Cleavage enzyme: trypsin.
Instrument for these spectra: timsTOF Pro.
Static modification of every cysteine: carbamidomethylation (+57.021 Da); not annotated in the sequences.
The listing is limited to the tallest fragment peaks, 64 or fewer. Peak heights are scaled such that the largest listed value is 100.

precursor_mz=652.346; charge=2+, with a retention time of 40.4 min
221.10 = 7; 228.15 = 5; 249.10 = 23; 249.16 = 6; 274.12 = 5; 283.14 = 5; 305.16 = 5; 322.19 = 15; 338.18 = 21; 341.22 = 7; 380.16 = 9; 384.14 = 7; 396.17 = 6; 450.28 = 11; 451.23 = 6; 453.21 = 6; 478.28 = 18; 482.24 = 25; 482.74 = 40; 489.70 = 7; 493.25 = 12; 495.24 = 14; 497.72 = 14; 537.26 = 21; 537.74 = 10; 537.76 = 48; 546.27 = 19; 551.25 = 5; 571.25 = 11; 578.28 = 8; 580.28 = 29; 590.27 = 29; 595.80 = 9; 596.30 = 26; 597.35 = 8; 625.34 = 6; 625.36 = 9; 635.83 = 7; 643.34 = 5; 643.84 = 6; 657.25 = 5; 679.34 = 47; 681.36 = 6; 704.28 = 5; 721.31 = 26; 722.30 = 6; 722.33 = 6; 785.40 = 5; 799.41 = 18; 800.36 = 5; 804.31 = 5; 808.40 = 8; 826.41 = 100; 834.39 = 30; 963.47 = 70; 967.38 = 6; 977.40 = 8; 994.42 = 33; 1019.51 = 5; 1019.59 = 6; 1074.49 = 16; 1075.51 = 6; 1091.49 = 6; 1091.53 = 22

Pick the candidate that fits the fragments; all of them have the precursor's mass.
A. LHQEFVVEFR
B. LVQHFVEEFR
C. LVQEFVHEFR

B, sequence LVQHFVEEFR.

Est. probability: 99%
Peak annotations:
  826.41 y6
  963.47 y7
  537.76 y8-NH3++
  679.34 y5
  482.74 b8-H2O++
  580.28 y4
  482.24 y7++
  1091.53 y8
  537.26 y8-H2O++
  546.27 y8++
  478.28 b4
  1074.49 y8-NH3
  322.19 y2
  450.28 a4
  595.80 y9++
  808.40 y6-H2O
  597.35 a5
  341.22 b3
  643.84 p-NH3++
  451.23 y3
  625.34 b5
  305.16 y2-NH3
  643.34 p-H2O++